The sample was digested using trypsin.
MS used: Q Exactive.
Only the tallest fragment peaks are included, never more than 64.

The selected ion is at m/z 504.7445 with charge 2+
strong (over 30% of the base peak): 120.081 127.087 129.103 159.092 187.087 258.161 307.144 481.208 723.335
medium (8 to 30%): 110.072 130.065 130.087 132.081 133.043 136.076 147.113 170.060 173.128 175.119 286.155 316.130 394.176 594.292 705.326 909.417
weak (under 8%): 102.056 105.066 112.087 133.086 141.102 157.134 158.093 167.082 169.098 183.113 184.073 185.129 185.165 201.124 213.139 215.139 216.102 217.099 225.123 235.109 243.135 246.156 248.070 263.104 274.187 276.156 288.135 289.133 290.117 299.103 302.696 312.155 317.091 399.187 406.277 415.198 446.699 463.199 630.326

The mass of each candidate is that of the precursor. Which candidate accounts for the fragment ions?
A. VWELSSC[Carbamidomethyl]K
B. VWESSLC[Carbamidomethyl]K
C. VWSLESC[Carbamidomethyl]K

Candidate A, VWELSSC[Carbamidomethyl]K.

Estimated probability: 99%
Assigned peaks:
y1+: 147.11
y2+: 307.14
y3+: 394.18
y4+: 481.21
y5+: 594.29
y6+: 723.34
y7+: 909.42
b2+: 286.16
b3+: 415.20
y1-H2O+: 129.10
y1-NH3+: 130.09
y2-NH3+: 290.12
y4-H2O+: 463.20
y5-NH3++: 289.13
y6-H2O+: 705.33
y7-NH3++: 446.70
a2+: 258.16
int. LS-CO: 173.13
int. LS-H2O: 183.11
int. LS: 201.12
int. EL-CO: 215.14
int. EL-H2O: 225.12
int. EL: 243.14
int. SC[Carbamidomethyl]: 248.07
int. WE-CO: 288.14
int. WE: 316.13
imm. E: 102.06
imm. C(cam): 133.04
imm. W: 159.09